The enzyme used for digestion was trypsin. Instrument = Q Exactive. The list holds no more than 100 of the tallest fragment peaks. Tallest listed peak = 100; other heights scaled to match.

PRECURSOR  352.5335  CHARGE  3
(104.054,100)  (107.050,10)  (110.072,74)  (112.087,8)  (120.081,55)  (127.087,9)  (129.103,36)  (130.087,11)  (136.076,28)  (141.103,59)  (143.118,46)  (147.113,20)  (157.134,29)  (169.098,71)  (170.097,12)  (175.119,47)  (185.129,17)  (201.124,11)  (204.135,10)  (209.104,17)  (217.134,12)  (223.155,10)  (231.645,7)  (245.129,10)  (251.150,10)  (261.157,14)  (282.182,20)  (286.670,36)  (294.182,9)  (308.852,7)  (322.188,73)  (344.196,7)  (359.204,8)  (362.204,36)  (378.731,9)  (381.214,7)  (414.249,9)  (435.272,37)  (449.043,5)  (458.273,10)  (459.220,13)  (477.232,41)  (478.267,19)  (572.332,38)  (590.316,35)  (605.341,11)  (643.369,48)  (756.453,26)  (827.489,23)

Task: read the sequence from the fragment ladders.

Since the precursor at m/z 352.5335 has charge 3+, its neutral mass is 1054.579 Da.

y ladder from the C-terminus, baseline water + proton = 19.018:
y1 175.119: +156.101 = R
y2 322.188: +147.069 = F
y3 435.272: +113.084 = L/I
y4 572.332: +137.060 = H
y5 643.369: +71.037 = A
y6 756.453: +113.084 = L/I
y7 827.489: +71.036 = A
Mass difference, last y ion to MH+: 228.10 = possibly D + L/I, or E + V, or M + P, or N + N (order not shown)

Combined: {228.10}ALAHLFR. These steps give only the mass of each gap. L stands for leucine or isoleucine, which have the same mass.

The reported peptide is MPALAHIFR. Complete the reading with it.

MP accounts for the 228.10 gap (calc. 228.093).
The whole peptide comes to 1054.575 Da, against 1054.579 measured.

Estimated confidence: very high, 99%
Peaks accounted for: {"104.054": "M immonium", "110.072": "H immonium", "112.087": "R-NH3 immonium", "120.081": "F immonium", "141.103": "internal-PA-CO", "157.134": "internal-AL-CO", "169.098": "internal-PA", "175.119": "y1", "185.129": "internal-AL", "209.104": "internal-AH", "223.155": "internal-HI-CO", "251.150": "internal-HI", "282.182": "internal-PAL", "286.670": "y4²⁺", "308.852": "y8³⁺", "322.188": "y2", "378.731": "y6²⁺", "414.249": "y7²⁺", "435.272": "y3", "572.332": "y4", "643.369": "y5", "756.453": "y6", "827.489": "y7"}